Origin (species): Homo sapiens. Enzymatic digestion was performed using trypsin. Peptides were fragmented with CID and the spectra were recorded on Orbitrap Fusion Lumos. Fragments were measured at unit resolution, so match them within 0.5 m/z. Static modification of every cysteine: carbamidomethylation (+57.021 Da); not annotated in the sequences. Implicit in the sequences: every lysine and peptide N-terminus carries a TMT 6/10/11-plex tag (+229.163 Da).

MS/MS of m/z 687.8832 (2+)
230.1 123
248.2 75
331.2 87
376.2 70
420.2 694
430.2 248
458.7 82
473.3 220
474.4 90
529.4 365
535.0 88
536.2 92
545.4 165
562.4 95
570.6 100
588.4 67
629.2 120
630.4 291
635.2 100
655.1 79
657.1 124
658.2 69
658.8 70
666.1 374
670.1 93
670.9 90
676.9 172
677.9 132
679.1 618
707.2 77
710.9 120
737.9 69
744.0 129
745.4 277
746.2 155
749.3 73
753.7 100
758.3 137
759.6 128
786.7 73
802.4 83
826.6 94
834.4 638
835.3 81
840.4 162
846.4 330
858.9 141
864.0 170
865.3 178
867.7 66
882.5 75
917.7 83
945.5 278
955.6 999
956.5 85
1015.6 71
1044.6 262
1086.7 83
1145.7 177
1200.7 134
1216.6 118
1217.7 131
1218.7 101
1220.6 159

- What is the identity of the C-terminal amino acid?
  The residue is arginine (R).

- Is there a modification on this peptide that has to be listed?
  No, none.

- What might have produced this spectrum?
  TVVTPLDMNR - secure, 99%

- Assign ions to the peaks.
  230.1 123 unassigned
248.2 75 unassigned
331.2 87 b1
376.2 70 unassigned
420.2 694 y3
430.2 248 b2
458.7 82 unassigned
473.3 220 y8(2+)
474.4 90 unassigned
529.4 365 b3
535.0 88 unassigned
536.2 92 unassigned
545.4 165 unassigned
562.4 95 unassigned
570.6 100 unassigned
588.4 67 unassigned
629.2 120 unassigned
630.4 291 b4
635.2 100 unassigned
655.1 79 unassigned
657.1 124 unassigned
658.2 69 unassigned
658.8 70 unassigned
666.1 374 unassigned
670.1 93 unassigned
670.9 90 unassigned
676.9 172 unassigned
677.9 132 unassigned
679.1 618 precursor-H2O(2+)
707.2 77 unassigned
710.9 120 unassigned
737.9 69 unassigned
744.0 129 unassigned
745.4 277 y6
746.2 155 unassigned
749.3 73 unassigned
753.7 100 unassigned
758.3 137 unassigned
759.6 128 unassigned
786.7 73 unassigned
802.4 83 unassigned
826.6 94 unassigned
834.4 638 unassigned
835.3 81 unassigned
840.4 162 b6
846.4 330 y7
858.9 141 unassigned
864.0 170 unassigned
865.3 178 unassigned
867.7 66 unassigned
882.5 75 unassigned
917.7 83 unassigned
945.5 278 y8
955.6 999 b7
956.5 85 b7+i
1015.6 71 unassigned
1044.6 262 y9
1086.7 83 b8
1145.7 177 unassigned
1200.7 134 b9
1216.6 118 unassigned
1217.7 131 unassigned
1218.7 101 unassigned
1220.6 159 unassigned

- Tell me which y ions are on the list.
  y3, y6, y7, y8 and y9.

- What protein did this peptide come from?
  DNA topoisomerase 2-binding protein 1 (TOPBP1, Q92547), residues 776 to 785.